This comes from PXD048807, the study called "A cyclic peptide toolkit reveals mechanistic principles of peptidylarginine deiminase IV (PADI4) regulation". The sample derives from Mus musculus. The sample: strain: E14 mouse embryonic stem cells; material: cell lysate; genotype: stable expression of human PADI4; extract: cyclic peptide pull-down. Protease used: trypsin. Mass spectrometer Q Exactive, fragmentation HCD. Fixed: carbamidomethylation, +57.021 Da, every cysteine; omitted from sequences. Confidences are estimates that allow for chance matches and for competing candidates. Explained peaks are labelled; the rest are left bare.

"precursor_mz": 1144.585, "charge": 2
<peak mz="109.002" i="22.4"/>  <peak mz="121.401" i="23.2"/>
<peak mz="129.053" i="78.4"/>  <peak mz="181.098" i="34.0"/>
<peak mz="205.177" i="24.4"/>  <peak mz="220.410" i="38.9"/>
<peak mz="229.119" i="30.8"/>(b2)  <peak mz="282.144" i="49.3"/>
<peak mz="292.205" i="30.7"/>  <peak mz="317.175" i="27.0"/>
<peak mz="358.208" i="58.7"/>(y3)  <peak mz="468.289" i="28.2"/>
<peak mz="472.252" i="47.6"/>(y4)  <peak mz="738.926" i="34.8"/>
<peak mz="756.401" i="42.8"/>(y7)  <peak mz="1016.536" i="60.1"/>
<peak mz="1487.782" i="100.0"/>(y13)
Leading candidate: VEGSEPTTPFNLFIGNLNPNK - high, 90%
Modifications: none
Elemental formula: C103H158N26O33
Theoretical neutral mass: 2287.1485 Da
Share of listed intensity explained: 38%
Bond coverage: 5 of 20
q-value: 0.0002
Source protein: Nucleolin (Ncl, P09405)
Organism: Mus musculus
Observed mass: 2287.155 Da